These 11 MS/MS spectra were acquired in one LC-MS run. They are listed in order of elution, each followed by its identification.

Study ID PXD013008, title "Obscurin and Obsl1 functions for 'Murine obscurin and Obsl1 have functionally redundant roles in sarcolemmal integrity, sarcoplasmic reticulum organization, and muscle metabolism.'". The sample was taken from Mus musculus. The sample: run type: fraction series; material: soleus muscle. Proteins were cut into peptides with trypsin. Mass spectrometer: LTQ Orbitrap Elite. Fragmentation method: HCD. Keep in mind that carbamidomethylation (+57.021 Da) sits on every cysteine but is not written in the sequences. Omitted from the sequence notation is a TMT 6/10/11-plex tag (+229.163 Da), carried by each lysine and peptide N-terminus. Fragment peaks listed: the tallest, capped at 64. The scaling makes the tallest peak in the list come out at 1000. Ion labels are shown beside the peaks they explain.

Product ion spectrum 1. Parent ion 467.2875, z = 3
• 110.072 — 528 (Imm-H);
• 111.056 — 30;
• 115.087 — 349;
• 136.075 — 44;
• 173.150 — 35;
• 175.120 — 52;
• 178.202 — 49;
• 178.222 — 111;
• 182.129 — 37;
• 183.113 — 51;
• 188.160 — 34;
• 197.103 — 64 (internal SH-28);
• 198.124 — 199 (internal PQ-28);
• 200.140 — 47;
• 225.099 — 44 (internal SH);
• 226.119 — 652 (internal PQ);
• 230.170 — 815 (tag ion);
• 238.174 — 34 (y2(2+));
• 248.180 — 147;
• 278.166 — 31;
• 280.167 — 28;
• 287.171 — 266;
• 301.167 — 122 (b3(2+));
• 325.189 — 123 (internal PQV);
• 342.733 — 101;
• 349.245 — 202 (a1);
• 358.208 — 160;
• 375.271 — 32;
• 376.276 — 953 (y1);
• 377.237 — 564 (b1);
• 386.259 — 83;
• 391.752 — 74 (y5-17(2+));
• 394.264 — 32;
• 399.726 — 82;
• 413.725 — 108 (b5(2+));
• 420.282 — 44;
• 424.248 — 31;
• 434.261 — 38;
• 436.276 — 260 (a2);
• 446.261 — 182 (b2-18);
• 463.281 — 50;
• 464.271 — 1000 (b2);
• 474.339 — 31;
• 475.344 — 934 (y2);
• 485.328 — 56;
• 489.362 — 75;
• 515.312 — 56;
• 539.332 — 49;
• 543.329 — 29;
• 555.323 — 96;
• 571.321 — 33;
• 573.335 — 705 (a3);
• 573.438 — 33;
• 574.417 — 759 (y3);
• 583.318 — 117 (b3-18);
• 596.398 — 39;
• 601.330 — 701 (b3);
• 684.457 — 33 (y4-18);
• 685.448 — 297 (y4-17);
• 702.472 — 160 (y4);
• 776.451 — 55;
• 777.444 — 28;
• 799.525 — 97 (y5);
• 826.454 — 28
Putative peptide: FSHPQVVK, 99%
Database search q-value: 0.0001; Protein's organism: Mus musculus

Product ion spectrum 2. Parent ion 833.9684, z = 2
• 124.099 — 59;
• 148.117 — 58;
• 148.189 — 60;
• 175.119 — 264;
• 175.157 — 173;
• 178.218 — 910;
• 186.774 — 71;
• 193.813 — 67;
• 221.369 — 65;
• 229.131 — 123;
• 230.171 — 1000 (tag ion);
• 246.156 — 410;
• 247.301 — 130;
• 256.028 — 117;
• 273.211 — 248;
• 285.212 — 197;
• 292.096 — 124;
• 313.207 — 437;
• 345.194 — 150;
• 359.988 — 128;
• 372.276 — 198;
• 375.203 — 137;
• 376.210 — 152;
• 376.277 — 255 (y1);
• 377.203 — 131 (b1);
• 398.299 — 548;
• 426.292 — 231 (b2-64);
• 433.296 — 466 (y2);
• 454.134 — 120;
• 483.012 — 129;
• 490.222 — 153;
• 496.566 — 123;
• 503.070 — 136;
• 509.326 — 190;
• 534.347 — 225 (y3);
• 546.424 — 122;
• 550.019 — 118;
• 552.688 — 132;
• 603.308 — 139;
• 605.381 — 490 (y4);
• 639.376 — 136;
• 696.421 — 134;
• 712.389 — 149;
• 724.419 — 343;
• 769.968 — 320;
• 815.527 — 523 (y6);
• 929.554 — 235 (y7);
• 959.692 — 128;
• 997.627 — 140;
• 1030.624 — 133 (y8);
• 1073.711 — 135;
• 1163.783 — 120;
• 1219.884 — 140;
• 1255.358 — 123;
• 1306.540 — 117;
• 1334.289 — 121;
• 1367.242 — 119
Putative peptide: M(ox)IM(ox)TNPIATGK, 99%
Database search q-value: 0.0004; Protein's organism: Mus musculus

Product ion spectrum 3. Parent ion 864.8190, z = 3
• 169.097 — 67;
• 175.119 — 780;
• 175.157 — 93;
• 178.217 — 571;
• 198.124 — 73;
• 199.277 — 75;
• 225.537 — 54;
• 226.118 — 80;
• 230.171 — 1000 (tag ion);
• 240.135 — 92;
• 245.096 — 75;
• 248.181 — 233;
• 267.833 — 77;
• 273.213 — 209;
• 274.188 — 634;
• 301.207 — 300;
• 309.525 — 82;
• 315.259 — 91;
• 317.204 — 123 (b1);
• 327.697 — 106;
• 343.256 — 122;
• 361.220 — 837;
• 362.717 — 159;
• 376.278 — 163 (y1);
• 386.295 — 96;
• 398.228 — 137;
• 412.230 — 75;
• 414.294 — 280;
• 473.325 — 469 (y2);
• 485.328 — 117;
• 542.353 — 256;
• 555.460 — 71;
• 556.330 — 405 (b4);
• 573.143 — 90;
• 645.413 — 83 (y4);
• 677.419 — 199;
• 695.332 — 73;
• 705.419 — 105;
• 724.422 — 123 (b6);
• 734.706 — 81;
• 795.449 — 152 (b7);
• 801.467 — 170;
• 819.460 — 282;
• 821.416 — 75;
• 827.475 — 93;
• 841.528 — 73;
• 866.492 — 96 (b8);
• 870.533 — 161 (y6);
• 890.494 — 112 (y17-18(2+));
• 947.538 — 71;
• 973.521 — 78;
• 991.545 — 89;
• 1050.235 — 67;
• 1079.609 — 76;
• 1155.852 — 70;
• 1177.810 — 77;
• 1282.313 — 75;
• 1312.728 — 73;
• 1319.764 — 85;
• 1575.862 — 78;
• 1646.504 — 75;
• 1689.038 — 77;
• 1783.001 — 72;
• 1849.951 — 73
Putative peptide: SPAAPAAASASLSPATAAPQTAPK, 90%
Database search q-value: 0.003; Protein's organism: Mus musculus

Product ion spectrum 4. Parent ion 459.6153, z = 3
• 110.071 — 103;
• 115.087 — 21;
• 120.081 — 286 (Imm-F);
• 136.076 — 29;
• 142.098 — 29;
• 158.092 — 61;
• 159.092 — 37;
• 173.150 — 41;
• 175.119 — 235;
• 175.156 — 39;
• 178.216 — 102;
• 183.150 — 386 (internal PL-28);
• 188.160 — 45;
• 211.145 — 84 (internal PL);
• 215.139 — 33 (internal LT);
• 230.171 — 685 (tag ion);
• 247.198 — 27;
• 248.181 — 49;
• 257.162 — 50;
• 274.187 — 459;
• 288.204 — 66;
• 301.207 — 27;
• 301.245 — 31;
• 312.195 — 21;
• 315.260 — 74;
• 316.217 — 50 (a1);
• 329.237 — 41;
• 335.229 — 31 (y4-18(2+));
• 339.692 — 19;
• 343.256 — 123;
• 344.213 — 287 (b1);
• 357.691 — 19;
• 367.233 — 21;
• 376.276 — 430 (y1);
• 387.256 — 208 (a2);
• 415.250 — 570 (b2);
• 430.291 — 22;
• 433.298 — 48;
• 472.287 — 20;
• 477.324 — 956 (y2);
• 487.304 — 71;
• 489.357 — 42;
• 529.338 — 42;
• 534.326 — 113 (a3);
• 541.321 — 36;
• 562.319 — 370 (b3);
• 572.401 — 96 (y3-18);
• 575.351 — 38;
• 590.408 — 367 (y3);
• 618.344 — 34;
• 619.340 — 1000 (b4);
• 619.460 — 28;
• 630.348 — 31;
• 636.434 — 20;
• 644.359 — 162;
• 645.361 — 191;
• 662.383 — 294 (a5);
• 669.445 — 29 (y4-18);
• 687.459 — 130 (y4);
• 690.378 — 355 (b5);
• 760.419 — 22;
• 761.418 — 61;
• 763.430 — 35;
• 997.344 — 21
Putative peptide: NAFGAPLTK, 99%
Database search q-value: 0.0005; Protein's organism: Mus musculus

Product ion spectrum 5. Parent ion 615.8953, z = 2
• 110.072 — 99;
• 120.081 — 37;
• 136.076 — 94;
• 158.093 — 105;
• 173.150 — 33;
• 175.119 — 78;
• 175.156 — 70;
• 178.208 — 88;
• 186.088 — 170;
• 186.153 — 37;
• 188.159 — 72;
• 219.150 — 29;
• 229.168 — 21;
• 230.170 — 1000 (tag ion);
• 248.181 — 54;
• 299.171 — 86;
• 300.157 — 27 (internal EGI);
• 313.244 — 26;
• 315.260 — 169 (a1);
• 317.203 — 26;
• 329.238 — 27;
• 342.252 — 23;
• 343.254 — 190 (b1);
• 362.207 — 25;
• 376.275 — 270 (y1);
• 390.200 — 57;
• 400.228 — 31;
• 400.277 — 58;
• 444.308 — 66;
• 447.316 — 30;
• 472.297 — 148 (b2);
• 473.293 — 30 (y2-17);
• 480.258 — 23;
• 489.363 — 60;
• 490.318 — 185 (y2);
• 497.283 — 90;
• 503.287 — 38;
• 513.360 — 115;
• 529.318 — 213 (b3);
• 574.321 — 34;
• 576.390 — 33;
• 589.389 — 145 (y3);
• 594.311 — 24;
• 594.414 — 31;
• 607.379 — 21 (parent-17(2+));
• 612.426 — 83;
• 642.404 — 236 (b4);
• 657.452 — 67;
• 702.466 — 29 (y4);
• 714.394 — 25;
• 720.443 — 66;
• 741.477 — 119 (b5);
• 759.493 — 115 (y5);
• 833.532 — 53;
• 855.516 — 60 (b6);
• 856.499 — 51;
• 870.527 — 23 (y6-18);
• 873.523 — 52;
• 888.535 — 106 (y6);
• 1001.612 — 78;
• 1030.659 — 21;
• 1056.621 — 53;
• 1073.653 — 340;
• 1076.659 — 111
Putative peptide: LEGIVNK, 99%
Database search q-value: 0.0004; Protein's organism: Mus musculus
Looks chimeric with: VALVYGQM(ox)NEPPGAR (3+), giving 175.119 is y1, 400.228 is y4, 400.277 is b2, 497.283 is y5, 513.360 is b3, 612.426 is b4

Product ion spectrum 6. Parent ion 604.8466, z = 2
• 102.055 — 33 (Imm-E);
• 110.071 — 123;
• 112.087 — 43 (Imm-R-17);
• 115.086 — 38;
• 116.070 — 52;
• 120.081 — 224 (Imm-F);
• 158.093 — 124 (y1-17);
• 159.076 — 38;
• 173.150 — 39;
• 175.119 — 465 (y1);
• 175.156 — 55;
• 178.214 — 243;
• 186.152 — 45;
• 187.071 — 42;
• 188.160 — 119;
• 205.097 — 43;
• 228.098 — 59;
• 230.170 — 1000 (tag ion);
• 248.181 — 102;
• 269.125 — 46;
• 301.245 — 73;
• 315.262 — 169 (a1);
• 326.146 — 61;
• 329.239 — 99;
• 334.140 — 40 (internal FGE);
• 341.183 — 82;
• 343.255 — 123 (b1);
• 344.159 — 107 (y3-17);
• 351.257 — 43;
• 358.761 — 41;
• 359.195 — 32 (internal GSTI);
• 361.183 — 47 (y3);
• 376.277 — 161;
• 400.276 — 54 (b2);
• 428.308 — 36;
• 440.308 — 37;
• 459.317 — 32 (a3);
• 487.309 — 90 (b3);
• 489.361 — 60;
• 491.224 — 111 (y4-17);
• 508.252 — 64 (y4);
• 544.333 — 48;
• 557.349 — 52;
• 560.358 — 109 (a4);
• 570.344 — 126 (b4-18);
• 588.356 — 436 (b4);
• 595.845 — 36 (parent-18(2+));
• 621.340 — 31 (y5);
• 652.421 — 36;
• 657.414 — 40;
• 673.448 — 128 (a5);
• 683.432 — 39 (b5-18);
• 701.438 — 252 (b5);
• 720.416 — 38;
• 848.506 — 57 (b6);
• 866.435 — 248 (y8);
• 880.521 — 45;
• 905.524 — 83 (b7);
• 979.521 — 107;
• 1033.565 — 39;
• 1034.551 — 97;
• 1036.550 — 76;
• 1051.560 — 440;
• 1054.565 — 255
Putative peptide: IGSTIFGER, 99%
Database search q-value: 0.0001; Protein's organism: Mus musculus

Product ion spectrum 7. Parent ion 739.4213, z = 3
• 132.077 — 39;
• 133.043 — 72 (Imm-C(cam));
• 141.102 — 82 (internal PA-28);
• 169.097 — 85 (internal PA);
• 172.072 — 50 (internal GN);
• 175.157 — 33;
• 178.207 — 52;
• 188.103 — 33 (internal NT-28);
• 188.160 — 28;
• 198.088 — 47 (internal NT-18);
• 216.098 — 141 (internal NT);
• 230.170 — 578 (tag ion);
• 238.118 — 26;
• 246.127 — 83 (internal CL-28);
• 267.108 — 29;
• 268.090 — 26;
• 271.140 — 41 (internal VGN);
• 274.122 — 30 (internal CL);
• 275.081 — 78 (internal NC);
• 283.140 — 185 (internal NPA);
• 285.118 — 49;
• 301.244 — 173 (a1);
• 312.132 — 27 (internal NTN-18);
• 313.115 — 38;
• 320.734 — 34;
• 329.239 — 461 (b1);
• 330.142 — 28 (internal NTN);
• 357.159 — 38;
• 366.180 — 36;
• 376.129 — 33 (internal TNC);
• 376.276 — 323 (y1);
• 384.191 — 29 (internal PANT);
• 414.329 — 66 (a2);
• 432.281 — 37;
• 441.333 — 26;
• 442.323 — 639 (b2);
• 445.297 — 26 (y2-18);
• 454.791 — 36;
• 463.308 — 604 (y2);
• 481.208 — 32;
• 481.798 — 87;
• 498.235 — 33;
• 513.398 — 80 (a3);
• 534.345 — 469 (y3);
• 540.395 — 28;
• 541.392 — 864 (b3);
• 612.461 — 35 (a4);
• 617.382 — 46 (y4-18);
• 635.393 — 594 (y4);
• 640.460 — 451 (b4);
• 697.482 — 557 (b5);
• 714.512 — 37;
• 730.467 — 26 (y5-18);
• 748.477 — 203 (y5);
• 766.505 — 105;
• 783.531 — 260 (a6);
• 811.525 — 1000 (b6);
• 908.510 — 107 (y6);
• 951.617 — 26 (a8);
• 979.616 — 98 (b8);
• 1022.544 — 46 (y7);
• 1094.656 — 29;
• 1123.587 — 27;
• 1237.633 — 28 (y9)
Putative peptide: VIVVGNPANTNCLTASK, 99%
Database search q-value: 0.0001; Protein's organism: Mus musculus

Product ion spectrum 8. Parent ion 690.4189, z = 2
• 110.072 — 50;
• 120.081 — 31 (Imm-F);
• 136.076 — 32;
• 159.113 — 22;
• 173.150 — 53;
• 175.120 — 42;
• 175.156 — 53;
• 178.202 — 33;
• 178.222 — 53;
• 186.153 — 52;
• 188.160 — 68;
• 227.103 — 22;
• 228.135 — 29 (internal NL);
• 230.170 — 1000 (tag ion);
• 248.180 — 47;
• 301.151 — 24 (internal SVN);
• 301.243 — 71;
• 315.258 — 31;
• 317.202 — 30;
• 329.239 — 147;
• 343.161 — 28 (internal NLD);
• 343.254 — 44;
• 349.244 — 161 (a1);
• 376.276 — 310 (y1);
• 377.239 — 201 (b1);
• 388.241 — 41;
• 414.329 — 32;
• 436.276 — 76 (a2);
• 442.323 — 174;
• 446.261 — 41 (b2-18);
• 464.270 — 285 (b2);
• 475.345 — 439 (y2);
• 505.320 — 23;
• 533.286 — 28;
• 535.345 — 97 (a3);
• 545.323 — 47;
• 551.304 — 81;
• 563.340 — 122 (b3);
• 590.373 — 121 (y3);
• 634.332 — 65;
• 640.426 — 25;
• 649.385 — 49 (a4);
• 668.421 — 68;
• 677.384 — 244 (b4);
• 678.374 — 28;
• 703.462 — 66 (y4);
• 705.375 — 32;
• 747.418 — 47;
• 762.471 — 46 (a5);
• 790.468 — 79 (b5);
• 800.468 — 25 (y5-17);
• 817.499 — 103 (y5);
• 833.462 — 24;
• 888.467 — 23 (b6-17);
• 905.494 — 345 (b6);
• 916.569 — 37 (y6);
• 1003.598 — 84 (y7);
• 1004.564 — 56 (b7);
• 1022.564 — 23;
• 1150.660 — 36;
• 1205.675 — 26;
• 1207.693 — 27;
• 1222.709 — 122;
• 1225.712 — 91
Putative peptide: FSVNLDVK, 99%
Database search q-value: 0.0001; Protein's organism: Mus musculus

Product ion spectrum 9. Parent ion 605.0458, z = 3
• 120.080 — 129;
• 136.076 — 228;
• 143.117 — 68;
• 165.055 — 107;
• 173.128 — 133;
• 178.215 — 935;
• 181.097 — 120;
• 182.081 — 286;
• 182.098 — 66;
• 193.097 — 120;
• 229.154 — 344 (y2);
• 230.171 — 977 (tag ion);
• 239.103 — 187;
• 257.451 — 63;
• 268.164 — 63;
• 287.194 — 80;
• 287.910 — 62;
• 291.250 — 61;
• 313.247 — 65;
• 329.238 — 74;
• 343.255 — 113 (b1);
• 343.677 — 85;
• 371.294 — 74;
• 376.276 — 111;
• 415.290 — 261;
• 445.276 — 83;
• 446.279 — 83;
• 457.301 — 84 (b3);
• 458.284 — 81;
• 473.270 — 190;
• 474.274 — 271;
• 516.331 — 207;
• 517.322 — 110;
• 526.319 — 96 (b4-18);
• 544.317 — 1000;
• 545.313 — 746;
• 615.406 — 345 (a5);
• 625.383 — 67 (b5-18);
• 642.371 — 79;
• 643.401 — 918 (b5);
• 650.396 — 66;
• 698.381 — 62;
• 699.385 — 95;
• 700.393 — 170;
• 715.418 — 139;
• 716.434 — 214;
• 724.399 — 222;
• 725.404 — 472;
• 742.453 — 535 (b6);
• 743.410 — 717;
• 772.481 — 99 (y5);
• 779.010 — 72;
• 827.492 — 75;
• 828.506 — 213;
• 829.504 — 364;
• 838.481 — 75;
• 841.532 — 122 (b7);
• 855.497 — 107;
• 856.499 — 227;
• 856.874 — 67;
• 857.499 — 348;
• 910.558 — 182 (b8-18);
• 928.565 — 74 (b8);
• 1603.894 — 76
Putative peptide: LGGSVVVSLEGKPL, 99%
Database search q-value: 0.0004; Protein's organism: Mus musculus

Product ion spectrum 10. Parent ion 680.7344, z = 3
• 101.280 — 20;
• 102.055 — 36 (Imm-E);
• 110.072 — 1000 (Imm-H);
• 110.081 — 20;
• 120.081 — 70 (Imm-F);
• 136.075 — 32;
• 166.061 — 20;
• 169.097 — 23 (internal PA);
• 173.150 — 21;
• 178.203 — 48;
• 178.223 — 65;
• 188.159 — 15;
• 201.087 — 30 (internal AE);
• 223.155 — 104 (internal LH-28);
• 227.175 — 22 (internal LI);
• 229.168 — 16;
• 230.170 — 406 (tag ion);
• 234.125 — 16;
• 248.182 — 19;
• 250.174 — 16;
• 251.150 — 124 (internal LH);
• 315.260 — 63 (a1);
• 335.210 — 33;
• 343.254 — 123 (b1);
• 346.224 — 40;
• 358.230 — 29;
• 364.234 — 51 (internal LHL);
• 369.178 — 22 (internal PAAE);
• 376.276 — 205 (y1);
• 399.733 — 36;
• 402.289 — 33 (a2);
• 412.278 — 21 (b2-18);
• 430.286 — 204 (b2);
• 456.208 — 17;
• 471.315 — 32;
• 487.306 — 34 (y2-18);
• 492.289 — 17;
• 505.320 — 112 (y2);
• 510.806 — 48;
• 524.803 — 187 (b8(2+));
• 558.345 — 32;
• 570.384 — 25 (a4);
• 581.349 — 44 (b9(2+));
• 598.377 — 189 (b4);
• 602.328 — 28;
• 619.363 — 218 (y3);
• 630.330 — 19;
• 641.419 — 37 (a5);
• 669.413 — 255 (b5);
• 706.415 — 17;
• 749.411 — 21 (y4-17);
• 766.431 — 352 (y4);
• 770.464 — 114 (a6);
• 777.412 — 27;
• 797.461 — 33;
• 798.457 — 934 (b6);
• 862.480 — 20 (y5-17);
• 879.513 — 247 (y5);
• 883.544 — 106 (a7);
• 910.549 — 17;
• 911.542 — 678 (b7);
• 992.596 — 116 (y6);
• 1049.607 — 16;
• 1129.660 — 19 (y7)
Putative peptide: LSPAAELHLIFNEK, 99%
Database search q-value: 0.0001; Protein's organism: Mus musculus

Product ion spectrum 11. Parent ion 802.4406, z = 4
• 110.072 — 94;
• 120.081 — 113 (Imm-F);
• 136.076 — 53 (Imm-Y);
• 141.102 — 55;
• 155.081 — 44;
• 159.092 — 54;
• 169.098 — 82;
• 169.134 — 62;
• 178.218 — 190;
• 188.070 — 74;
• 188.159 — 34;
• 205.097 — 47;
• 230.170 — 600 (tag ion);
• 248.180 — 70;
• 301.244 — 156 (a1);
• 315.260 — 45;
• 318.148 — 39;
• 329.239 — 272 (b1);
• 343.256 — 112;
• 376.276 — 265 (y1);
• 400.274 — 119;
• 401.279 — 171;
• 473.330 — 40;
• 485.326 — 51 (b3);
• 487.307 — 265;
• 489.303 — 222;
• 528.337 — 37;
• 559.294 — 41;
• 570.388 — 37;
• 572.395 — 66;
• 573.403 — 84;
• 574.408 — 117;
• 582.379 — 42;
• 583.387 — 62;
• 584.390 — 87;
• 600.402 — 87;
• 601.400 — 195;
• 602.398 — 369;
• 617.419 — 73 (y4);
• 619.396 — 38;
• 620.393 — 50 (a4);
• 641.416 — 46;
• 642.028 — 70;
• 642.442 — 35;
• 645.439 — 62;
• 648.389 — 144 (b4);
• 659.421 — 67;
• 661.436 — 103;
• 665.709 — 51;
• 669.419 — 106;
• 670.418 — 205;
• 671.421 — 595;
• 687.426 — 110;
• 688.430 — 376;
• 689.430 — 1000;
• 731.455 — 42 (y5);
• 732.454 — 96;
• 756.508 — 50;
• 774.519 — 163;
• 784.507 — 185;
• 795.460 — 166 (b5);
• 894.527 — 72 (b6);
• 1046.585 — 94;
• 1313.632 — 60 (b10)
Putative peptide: VVGYFVSGCDPTIM(ox)GIGPVPAINGALK, 90%
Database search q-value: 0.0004; Protein's organism: Mus musculus